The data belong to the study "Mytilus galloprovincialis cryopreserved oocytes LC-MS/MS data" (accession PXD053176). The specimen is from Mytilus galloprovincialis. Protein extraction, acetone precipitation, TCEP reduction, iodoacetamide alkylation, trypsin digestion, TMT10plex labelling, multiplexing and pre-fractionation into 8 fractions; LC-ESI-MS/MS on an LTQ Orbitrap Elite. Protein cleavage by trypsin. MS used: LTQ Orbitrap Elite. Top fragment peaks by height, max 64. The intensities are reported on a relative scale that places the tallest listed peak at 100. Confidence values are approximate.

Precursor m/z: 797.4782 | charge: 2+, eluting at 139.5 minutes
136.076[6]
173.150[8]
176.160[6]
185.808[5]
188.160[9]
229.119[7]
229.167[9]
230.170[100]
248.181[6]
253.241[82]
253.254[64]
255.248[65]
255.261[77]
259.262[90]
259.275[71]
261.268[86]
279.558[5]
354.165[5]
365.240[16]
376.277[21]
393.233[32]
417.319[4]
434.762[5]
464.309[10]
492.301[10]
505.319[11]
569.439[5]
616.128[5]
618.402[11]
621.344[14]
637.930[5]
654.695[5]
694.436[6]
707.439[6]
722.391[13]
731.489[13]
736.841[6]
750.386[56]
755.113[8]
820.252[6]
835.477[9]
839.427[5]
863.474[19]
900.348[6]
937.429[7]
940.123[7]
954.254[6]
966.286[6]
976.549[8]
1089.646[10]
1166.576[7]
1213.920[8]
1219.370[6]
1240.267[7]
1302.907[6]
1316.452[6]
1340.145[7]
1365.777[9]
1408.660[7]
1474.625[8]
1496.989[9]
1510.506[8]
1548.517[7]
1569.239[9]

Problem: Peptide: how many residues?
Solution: Number of residues: 9.

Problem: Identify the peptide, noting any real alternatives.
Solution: {"(tmt)-YVEEIIIEK(tmt)": "99%"}

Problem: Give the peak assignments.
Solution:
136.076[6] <imm Y>
173.150[8] <?>
176.160[6] <?>
185.808[5] <?>
188.160[9] <?>
229.119[7] <?>
229.167[9] <?>
230.170[100] <tag ion>
248.181[6] <?>
253.241[82] <?>
253.254[64] <?>
255.248[65] <?>
255.261[77] <?>
259.262[90] <?>
259.275[71] <?>
261.268[86] <?>
279.558[5] <?>
354.165[5] <?>
365.240[16] <a1>
376.277[21] <y1>
393.233[32] <b1>
417.319[4] <?>
434.762[5] <?>
464.309[10] <a2>
492.301[10] <b2>
505.319[11] <y2>
569.439[5] <?>
616.128[5] <?>
618.402[11] <y3>
621.344[14] <b3>
637.930[5] <?>
654.695[5] <?>
694.436[6] <?>
707.439[6] <?>
722.391[13] <a4>
731.489[13] <y4>
736.841[6] <?>
750.386[56] <b4>
755.113[8] <?>
820.252[6] <?>
835.477[9] <a5>
839.427[5] <?>
863.474[19] <b5>
900.348[6] <?>
937.429[7] <?>
940.123[7] <?>
954.254[6] <?>
966.286[6] <?>
976.549[8] <b6>
1089.646[10] <b7>
1166.576[7] <?>
1213.920[8] <?>
1219.370[6] <?>
1240.267[7] <?>
1302.907[6] <?>
1316.452[6] <?>
1340.145[7] <?>
1365.777[9] <?>
1408.660[7] <?>
1474.625[8] <?>
1496.989[9] <?>
1510.506[8] <?>
1548.517[7] <?>
1569.239[9] <?>